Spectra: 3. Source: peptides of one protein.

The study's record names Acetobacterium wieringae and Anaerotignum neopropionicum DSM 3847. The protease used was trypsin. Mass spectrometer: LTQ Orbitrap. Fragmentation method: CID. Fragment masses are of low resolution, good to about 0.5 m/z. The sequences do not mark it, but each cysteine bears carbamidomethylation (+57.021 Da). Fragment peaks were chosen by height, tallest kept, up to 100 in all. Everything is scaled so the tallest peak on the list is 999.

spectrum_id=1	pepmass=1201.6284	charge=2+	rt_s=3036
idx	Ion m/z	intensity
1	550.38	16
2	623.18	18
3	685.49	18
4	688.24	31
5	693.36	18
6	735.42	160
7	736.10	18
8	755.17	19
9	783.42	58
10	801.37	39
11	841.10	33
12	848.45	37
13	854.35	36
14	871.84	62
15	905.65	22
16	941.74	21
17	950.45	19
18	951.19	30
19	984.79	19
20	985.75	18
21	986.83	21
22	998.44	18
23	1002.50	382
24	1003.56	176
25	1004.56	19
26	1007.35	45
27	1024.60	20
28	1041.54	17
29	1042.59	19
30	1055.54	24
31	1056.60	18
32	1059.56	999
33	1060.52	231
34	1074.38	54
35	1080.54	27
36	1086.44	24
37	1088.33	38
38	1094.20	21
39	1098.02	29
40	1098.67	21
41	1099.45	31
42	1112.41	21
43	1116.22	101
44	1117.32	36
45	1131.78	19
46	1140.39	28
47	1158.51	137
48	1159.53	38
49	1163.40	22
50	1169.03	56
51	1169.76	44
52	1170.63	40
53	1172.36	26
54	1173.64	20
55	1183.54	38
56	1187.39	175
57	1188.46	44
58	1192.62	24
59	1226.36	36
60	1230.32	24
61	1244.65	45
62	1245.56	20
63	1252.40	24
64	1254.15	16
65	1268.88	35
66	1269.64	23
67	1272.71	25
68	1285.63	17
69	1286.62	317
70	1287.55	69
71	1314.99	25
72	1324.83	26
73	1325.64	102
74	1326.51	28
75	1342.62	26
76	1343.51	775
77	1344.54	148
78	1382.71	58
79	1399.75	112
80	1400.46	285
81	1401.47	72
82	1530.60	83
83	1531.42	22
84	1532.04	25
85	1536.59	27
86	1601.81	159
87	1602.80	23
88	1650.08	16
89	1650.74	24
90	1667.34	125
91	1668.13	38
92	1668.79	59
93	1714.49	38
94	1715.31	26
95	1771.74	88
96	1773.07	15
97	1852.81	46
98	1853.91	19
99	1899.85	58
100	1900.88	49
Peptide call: ACSAIGAGIAMIAGVGPGIGQGFAAGK - high, 99%
Explained peaks:
* 688.24 = b8
* 735.42 = y8
* 783.42 = b9-H2O
* 848.45 = y9
* 854.35 = b10-H2O
* 1002.50 = y11
* 1003.56 = y11 iso1
* 1059.56 = y12
* 1060.52 = y12 iso1
* 1088.33 = a12
* 1116.22 = b12
* 1117.32 = b12 iso1
* 1158.51 = y13
* 1187.39 = b13
* 1188.46 = b13 iso1
* 1192.62 = p-H2O 2+
* 1226.36 = b14-H2O
* 1244.65 = b14
* 1245.56 = b14 iso1
* 1286.62 = y15
* 1287.55 = y15 iso1
* 1325.64 = b15-H2O
* 1326.51 = b15-H2O iso1
* 1343.51 = b15
* 1344.54 = b15 iso1
* 1399.75 = y16
* 1400.46 = b16
* 1401.47 = b16 iso1
* 1530.60 = y17
* 1531.42 = y17 iso1
* 1536.59 = b18-H2O
* 1601.81 = y18
* 1602.80 = y18 iso1
* 1771.74 = y20
* 1852.81 = b21
* 1853.91 = b21 iso1
* 1899.85 = y22
* 1900.88 = y22 iso1

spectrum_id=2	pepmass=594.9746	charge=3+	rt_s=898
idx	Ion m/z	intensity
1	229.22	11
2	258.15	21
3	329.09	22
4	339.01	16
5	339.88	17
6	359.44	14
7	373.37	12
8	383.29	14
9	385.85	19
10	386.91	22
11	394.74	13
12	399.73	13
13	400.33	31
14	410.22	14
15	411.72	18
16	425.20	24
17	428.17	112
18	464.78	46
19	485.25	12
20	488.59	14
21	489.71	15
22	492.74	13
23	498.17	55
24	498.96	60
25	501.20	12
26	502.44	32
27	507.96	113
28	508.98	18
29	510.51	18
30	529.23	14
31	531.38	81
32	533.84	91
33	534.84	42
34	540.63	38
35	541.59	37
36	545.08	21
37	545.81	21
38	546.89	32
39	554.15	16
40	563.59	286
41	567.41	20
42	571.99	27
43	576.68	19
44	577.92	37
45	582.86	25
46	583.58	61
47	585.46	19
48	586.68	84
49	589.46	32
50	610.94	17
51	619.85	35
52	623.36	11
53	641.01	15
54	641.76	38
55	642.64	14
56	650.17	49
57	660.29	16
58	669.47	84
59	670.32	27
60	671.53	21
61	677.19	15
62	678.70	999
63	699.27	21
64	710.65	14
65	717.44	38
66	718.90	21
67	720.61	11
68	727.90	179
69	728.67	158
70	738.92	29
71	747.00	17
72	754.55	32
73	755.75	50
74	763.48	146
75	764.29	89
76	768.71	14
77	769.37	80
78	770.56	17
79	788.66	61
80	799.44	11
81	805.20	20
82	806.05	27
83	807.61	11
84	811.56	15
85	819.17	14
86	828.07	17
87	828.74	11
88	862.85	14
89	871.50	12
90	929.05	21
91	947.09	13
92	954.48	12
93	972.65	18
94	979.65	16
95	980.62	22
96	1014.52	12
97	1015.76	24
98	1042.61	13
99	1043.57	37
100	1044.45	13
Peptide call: GAEAVGRQPEAQSDIVR - high, 99%
Explained peaks:
* 258.15 = b3
* 329.09 = b4
* 428.17 = b5
* 502.44 = y4
* 507.96 = y9 2+
* 533.84 = b11 2+
* 571.99 = y10 2+
* 650.17 = y11 2+
* 669.47 = y12-H2O 2+
* 678.70 = y12 2+
* 717.44 = y6
* 727.90 = y13 2+
* 763.48 = y14 2+
* 769.37 = b8
* 770.56 = b8 iso1
* 788.66 = y7

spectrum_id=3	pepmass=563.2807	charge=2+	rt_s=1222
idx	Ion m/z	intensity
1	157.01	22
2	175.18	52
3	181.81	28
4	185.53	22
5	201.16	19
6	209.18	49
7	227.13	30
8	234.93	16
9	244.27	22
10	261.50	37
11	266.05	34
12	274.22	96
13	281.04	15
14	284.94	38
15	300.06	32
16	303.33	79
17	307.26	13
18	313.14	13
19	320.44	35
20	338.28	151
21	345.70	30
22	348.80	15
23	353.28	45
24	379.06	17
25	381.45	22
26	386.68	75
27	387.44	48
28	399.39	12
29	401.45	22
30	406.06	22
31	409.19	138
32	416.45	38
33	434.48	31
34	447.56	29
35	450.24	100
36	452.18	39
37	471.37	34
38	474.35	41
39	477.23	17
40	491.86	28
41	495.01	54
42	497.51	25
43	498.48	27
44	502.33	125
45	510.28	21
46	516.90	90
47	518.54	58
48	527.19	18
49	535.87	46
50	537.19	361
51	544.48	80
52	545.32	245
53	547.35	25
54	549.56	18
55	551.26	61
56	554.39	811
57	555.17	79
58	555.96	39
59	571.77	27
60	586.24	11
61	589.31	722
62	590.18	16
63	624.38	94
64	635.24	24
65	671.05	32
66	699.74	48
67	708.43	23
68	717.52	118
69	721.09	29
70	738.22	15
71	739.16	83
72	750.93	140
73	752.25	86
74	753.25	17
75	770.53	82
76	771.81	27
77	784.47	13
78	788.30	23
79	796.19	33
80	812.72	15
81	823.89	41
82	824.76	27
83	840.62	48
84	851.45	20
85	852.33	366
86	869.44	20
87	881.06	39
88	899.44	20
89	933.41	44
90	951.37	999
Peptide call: (pyro)-QPEAQSDIVR - high, 99%
Explained peaks:
* 175.18 = y1
* 209.18 = b2
* 274.22 = y2
* 338.28 = b3
* 409.19 = b4
* 450.24 = y8-H2O 2+
* 502.33 = y4
* 537.19 = b5
* 554.39 = p-H2O 2+
* 589.31 = y5
* 590.18 = y5 iso1
* 624.38 = b6
* 717.52 = y6
* 739.16 = b7
* 770.53 = y7-H2O
* 852.33 = b8
* 899.44 = y8-H2O
* 933.41 = b9-H2O
* 951.37 = b9

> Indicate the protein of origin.
ATP synthase subunit c (atpE_2, A0A1F2PFR6, Acetobacterium wieringae).

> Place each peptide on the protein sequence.
ACSAIGAGIAMIAGVGPGIGQGFAAGK (9-35), GAEAVGRQPEAQSDIVR (36-52), QPEAQSDIVR (43-52).

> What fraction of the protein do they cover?
They account for 44 of the protein's 83 residues (53%).